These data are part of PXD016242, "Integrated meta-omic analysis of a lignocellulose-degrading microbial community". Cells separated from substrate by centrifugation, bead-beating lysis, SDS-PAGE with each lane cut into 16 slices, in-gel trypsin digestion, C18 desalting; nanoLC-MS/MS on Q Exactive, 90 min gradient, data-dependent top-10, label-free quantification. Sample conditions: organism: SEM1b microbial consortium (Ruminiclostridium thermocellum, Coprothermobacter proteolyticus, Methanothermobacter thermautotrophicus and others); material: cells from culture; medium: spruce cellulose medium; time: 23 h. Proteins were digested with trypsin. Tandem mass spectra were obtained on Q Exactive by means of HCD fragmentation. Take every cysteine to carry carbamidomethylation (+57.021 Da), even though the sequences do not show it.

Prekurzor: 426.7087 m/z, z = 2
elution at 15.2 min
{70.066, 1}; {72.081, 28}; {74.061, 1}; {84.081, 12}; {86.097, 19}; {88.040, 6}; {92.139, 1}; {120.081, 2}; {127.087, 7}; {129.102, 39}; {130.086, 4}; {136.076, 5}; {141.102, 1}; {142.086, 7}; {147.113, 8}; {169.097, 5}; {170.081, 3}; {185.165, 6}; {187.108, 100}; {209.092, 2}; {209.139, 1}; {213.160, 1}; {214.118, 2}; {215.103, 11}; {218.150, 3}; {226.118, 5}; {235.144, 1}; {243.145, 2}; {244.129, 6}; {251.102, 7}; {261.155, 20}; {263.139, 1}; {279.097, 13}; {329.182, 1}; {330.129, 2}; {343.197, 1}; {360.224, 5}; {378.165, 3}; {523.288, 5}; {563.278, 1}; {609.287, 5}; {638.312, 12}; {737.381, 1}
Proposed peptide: DVDYVNK
Confidence in the match: very high
Alternative assignments: none in contention
Precursor error: +0.4 ppm
Cleavages seen: 6 of 6
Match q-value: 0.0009
Source protein: Glucose-6-phosphate isomerase (pgi, A3DBX9)
Location: 357-363
Species: Acetivibrio thermocellus
Precursor neutral mass: 851.403 Da
Stretches of unproven order: none
Annotated peaks: 72.081 -> Imm-V | 84.081 -> Imm-K-NH3 | 88.040 -> a1 | 129.102 -> y1-H2O | 130.086 -> y1-NH3 | 136.076 -> Imm-Y | 147.113 -> y1 | 187.108 -> a2 | 214.118 -> int. VN | 215.103 -> b2 | 235.144 -> int. YV-CO | 243.145 -> y2-H2O | 244.129 -> y2-NH3 | 251.102 -> int. DY-CO | 261.155 -> y2 | 263.139 -> int. YV | 279.097 -> int. DY | 330.129 -> b3 | 343.197 -> y3-NH3 | 360.224 -> y3 | 378.165 -> int. VDY | 523.288 -> y4 | 638.312 -> y5 | 737.381 -> y6